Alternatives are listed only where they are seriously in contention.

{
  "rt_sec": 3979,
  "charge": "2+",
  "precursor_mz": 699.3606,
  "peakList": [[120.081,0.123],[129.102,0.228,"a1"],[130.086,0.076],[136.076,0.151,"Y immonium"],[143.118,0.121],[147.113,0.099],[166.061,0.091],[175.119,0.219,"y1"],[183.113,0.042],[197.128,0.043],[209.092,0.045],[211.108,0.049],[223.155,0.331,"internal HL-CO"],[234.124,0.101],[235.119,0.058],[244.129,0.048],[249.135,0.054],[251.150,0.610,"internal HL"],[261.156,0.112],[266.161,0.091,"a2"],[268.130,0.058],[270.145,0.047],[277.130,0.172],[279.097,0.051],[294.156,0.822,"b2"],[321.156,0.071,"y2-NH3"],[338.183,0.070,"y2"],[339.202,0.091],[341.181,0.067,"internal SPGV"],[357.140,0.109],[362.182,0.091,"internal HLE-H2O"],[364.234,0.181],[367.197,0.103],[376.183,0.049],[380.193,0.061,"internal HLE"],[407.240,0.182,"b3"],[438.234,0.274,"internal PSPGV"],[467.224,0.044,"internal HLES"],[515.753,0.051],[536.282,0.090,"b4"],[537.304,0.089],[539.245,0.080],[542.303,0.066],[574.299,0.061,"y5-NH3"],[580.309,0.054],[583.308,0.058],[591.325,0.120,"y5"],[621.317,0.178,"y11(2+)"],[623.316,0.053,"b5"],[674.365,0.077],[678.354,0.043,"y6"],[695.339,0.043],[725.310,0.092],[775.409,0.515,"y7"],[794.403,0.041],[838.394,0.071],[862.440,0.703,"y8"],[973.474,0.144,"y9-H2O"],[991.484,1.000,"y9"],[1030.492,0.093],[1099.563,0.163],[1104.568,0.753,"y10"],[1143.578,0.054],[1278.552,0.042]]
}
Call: (+43.01)-LHLESPSPGVYR, probability 99%
Calculated monoisotopic mass: 1396.7099 Da; Error: -2.3 ppm; Matched intensity: 70%; Cleavages seen: 9 of 11; Protein match: Immunoglobulin superfamily member 3 (IGSF3, O75054); Neutral mass: 1396.707 Da

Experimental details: Species: Homo sapiens. Conditions of this sample: clinical group: histologically normal; time: fetal; material: brain; extract: basic reversed-phase peptide fractionation; method: basic reversed-phase fractionation, LTQ Orbitrap Elite; fraction: 05. Digestion was done with trypsin. The technique used to fragment the peptides was HCD.